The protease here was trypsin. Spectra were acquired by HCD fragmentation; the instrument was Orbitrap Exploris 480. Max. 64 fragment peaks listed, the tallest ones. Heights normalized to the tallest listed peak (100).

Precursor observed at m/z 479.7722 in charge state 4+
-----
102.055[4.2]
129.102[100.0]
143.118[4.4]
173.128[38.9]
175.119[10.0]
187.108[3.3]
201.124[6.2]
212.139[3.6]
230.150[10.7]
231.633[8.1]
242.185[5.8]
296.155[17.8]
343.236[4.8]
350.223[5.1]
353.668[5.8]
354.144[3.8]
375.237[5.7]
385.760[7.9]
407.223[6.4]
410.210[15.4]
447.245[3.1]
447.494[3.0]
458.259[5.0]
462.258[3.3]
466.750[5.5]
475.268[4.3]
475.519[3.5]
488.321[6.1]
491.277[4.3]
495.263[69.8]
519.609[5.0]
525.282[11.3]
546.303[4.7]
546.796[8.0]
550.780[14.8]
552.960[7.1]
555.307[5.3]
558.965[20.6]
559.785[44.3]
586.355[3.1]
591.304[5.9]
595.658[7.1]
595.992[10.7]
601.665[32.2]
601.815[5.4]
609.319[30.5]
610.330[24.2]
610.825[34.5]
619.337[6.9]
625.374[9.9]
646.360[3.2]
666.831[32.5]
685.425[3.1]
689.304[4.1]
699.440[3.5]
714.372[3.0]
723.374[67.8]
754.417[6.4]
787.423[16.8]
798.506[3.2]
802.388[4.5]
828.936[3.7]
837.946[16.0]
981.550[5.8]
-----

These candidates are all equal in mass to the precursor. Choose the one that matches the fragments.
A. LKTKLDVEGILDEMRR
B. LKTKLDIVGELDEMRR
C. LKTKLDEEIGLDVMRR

A, which is LKTKLDVEGILDEMRR. Compare the matched b and y ions: 23 for A, 19 for B and 15 for C.

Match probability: 99%
Annotated peaks: y8++ (495.26); y12++ (723.37); y9++ (559.79); y11++ (666.83); y15+++ (601.67); y10++ (609.32); y14+++ (558.97); y4++ (296.16); y13++ (787.42); y14++ (837.95); y6++ (410.21); y9-H2O++ (550.78); y13+++ (525.28); int(KT) (230.15); y1 (175.12); y3++ (231.63); y4 (591.30); y5++ (353.67); b2 (242.19); y7++ (466.75); b6++ (350.22); int(TKLD) (458.26); b3 (343.24); y6-NH3 (802.39); p-H2O++++ (475.27); E immonium (102.06); y5-NH3 (689.30); y14-H2O++ (828.94); int(KT-H2O) (212.14); b6 (699.44); p-NH3++++ (475.52); y3 (462.26); b7 (798.51); y12-H2O++ (714.37)
Probable second peptide in the scan: SIQQNLEHILSR [z=3] - b2 (201.12); y3 (375.24); y4 (488.32); y5 (625.37); y6 (754.42); y8 (981.55)